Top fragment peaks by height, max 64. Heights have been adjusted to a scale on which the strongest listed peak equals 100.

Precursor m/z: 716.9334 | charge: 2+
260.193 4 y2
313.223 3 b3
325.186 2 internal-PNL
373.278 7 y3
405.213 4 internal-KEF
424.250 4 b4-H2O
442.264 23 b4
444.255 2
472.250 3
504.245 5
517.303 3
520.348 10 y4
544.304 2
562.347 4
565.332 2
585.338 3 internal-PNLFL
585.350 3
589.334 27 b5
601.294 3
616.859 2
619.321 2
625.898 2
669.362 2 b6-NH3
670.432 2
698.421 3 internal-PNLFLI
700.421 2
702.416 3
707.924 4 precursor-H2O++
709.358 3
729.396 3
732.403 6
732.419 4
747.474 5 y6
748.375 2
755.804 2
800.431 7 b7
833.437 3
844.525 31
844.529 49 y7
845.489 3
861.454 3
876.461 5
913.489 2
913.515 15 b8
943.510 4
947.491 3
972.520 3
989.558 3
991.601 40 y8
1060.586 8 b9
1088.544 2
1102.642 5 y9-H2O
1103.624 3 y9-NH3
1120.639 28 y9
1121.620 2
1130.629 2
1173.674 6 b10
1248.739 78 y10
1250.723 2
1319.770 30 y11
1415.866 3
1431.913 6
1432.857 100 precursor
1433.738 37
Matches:
1. LAKEFPNLFLIK [0.99]
Mods: none | Calculated monoisotopic mass: 1431.8490 Da | Error: +2.3 ppm | Share of listed intensity explained: 73% | Bond coverage: 10 of 11 | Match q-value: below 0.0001 | Measured neutral mass: 1431.852 Da | Order taken from the database: I11-K12

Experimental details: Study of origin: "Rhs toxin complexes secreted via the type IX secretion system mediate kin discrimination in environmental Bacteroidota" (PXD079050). Sample origin: Chryseobacterium nematophagum. Experimental condition: material: culture supernatant (secreted proteins); time: overnight culture; extract: TCA precipitation. Proteolysis was carried out with trypsin. Instrument: timsTOF HT.